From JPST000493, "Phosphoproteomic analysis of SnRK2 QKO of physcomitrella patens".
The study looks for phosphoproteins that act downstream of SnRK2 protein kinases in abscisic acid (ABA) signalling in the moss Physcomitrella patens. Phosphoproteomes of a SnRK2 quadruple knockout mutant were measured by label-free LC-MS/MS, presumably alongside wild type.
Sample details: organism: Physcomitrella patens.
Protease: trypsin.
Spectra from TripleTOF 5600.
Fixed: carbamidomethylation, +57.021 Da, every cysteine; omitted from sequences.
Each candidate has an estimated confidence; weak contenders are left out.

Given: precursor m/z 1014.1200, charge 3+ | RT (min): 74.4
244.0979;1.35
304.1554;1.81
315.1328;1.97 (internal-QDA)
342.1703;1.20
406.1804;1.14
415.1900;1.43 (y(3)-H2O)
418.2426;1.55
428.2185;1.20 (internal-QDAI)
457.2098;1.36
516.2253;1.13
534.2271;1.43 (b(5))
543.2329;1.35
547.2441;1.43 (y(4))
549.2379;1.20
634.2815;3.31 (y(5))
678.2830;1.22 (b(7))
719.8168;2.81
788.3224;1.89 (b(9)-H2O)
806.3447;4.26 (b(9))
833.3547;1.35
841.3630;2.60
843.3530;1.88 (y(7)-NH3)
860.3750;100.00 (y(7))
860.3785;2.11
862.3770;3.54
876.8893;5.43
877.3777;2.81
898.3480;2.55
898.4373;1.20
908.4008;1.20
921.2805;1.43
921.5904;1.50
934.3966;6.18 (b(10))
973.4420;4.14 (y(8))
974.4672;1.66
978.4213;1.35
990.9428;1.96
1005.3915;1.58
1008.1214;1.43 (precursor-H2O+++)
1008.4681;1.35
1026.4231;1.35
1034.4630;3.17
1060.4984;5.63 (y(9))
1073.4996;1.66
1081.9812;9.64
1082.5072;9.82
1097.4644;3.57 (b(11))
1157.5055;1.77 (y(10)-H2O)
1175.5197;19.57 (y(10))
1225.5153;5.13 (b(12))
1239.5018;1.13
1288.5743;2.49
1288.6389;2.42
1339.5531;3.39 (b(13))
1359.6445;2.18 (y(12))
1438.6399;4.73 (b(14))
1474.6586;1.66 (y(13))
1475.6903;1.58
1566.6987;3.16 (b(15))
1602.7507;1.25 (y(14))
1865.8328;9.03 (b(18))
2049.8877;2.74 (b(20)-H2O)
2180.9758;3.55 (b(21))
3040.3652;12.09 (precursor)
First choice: TVGM[Oxidation]EGSGAQYQNVQDAIDSIPESNEER, near certain
Modified residues: oxidation on M4 | Theoretical neutral mass: 3039.3364 Da | Precursor error: +0.6 ppm | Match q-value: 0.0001 | Stretches of unproven order: T1-E5, G6-S7, G8-A9, A17-I18, P22-E23, N25-R28